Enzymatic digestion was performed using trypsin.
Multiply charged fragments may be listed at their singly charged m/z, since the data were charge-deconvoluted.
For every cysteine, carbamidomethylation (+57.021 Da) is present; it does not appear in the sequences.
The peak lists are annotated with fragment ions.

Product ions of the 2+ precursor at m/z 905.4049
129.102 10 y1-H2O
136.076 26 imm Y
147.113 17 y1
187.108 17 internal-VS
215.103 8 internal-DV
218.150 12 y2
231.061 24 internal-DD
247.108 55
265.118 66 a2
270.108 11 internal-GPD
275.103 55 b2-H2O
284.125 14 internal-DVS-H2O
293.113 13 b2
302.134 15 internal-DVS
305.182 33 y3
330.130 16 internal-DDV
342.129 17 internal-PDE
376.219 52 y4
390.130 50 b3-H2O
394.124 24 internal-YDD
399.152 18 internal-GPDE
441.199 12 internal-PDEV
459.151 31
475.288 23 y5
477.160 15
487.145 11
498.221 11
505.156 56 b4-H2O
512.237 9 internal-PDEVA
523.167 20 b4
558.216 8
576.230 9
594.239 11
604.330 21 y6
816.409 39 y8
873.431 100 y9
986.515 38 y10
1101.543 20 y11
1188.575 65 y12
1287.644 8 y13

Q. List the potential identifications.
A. EYDDVSDLGPDEVASAK (prob. 0.99)

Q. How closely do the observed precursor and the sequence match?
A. Theoretical m/z = 905.4049, thus error = 0.0 ppm.

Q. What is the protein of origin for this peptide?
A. Membrane-associated progesterone receptor component 1 (LOC118263624, A0A9R0EGJ2, Spodoptera frugiperda), residues 121 to 137.

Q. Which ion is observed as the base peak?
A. For m/z 873.431, the assignment is y9: the last 9 residues (GPDEVASAK), charge 1+.